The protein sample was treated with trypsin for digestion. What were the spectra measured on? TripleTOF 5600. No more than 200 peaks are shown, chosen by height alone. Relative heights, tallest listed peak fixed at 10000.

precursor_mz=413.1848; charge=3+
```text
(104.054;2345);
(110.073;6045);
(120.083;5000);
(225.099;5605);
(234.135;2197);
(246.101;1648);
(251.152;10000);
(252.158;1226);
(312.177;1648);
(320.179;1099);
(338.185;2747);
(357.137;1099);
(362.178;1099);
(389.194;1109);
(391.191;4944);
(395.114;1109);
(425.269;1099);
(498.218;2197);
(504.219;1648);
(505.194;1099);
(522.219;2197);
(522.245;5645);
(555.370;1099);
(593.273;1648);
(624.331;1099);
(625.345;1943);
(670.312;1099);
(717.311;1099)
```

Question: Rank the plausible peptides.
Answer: IHSC[Carbamidomethyl]FAMTDR
Assignment confidence: confident

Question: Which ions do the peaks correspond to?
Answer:
391.191  y3
522.245  y4
593.273  y5
251.152  b2
338.185  b3
498.218  b4
504.219  y4-H2O
320.179  b3-H2O
225.099  int HS
104.054  immonium M
110.073  immonium H
120.083  immonium F
252.158  b2 iso1

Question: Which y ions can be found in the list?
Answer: y3, y4 and y5.

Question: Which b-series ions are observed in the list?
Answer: b2, b3 and b4.